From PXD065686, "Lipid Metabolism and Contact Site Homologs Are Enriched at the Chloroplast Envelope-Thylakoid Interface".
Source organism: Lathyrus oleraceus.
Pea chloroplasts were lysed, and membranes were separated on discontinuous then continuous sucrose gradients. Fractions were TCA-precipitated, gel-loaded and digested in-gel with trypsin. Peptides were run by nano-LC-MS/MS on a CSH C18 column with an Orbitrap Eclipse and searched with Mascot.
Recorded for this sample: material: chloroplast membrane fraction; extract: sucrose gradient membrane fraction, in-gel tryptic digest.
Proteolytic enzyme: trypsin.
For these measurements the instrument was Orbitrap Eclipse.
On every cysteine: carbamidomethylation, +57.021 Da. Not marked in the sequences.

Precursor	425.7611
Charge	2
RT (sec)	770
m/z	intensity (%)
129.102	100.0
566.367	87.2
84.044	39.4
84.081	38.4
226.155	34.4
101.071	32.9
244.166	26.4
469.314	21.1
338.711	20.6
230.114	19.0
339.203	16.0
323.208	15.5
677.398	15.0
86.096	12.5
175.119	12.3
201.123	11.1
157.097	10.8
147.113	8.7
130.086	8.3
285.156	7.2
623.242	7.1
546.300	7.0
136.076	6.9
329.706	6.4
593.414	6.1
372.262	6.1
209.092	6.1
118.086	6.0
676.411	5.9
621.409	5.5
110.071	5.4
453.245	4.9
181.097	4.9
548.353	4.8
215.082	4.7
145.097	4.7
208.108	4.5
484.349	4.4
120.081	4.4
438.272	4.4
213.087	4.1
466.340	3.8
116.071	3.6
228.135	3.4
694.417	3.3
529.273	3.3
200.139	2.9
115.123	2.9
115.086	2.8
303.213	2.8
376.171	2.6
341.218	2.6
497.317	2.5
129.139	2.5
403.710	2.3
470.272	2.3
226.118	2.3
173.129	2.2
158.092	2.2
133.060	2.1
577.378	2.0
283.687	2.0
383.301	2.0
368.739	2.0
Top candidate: GVQPPKPK (very high, 99%)
Modifications: none
Molecular formula: C39H67N11O10
Calculated mass: 849.5072 Da
Intensity explained: 67%
Bonds covered: 6 of 7
Source protein: Protein SUPPRESSOR OF QUENCHING 1 (KIW84_030628, A0A9D4XT53)
Protein positions: 984-991
Protein's organism: Pisum sativum
Neutral mass: 849.508 Da
Order not fixed by the main ion series: G1-V2
Annotated peaks: 147.113: y1 | 244.166: y2 | 372.262: y3 | 469.314: y4 | 566.367: y5 | 283.687: y5²⁺ | 157.097: b2 | 285.156: b3 | 130.086: y1-NH3 | 226.155: y2-H2O | 677.398: y6-NH3 | 339.203: y6-NH3²⁺ | 129.102: a2 | 200.139: VQ-CO internal | 226.118: QP internal | 228.135: VQ internal | 323.208: PPK internal | 84.044: imm. Q-NH3 | 84.081: imm. K-NH3 | 101.071: imm. Q